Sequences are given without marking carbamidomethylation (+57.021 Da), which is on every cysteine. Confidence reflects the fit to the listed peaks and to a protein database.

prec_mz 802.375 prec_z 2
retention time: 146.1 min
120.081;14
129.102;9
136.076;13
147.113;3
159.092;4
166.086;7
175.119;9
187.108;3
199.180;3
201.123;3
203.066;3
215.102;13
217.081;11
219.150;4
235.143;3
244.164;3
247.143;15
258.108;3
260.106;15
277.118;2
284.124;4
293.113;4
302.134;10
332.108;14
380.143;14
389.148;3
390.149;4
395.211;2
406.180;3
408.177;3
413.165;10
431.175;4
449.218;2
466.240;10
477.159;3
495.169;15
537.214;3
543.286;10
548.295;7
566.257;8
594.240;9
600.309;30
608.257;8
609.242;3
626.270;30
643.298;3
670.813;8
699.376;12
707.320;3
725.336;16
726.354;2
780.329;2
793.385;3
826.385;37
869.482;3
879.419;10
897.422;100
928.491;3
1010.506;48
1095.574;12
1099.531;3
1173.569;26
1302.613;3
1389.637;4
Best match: VDSEYIATVCGSFR (99%)
Modified residues: only the fixed ones
Formula: C69H106N18O24S
Explained intensity: 71%
Species: Homo sapiens
Measured neutral mass: 1602.735 Da
Residues whose order the peaks leave open: V1-D2, G11-F13
Fragment ions: 120.081 [imm. F], 136.076 [imm. Y], 175.119 [y1], 187.108 [a2], 201.123 [internal TV], 203.066 [internal DS], 215.102 [b2], 217.081 [internal SE], 260.106 [internal VC], 284.124 [b3-18], 293.113 [internal EY], 302.134 [b3], 332.108 [internal DSE], 380.143 [internal SEY], 413.165 [b4-18], 431.175 [b4], 449.218 [y8(2+)], 466.240 [y4], 495.169 [internal DSEY], 594.240 [b5], 608.257 [y5-18], 609.242 [y5-17], 626.270 [y5], 643.298 [y11-17(2+)], 707.320 [b6], 725.336 [y6], 826.385 [y7], 897.422 [y8], 1010.506 [y9], 1173.569 [y10], 1302.613 [y11], 1389.637 [y12]

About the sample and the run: Organism of origin: Homo sapiens. Experimental condition: material: peripheral blood mononuclear cell nuclear extract; treatment: none (nuclear proteome); extract: nuclear extract, FASP digest; method: label-free, SAX fractionation; fraction: SAX pH 6. Peptides were produced with trypsin as the protease. Fragmentation used: HCD.